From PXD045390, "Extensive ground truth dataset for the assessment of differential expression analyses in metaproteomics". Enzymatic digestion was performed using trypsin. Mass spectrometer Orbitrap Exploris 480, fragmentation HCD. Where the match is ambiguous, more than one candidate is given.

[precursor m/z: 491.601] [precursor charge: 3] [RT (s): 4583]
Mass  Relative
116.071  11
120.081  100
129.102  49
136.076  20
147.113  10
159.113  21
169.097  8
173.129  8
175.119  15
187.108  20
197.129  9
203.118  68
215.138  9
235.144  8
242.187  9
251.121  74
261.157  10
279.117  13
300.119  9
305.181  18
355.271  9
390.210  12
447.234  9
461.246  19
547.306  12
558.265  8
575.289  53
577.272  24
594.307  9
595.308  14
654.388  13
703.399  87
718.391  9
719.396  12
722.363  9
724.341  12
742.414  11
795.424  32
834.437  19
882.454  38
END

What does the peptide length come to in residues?
13 residues long.

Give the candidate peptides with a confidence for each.
LKLPSDPFNATNR
Confidence: almost certain, 99%

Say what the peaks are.
immonium F: 120.081
y1: 175.119
b2: 242.187
internal-PSD: 300.119
b3: 355.271
y3: 390.210
y4: 461.246
y5-NH3: 558.265
y5: 575.289
b6: 654.388
y6: 722.363

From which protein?
Motility protein (motB, Q1MLD6, Rhizobium johnstonii), residues 420 to 432; the same sequence is also encoded elsewhere (other genes: 11).

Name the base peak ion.
The peak at m/z 120.081 belongs to immonium F, i.e. the immonium ion of phenylalanine.

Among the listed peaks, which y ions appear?
y1, y3, y4, y5 and y6.

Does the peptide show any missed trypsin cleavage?
1: after K2.